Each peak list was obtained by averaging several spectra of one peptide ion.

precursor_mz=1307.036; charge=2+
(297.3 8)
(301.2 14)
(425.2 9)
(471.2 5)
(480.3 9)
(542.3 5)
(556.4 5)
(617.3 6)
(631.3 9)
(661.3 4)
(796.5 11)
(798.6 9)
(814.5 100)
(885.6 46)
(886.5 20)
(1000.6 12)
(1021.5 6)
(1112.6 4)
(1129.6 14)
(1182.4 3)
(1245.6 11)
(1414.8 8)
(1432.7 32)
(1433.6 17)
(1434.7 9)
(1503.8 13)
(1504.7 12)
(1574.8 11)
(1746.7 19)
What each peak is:
- y3, 301.2
- b4, 480.3
- y7-NH3, 556.4
- b7-H2O, 661.3
- y10-H2O, 796.5
- y10, 814.5
- y11, 885.6
- y11+i, 886.5
- y12, 1000.6
- b11-H2O, 1021.5
- y13-NH3, 1112.6
- y13, 1129.6
- y16, 1432.7
- y16+i, 1433.6
- y17, 1503.8
- y17+i, 1504.7
- y18, 1574.8
- y20, 1746.7
Top hit: MYQGAGAGMGDAAGMDEDAPSGGSGAGPK
Confidence: high, 90%
Modified residues: none
Molecular formula: C104H161N31O42S3
Monoisotopic mass: 2612.0578 Da
Bond coverage: 10 of 28

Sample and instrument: Sample origin: Zea mays. How were the ions fragmented? By HCD. Fragment masses are of low resolution, good to about 0.5 m/z.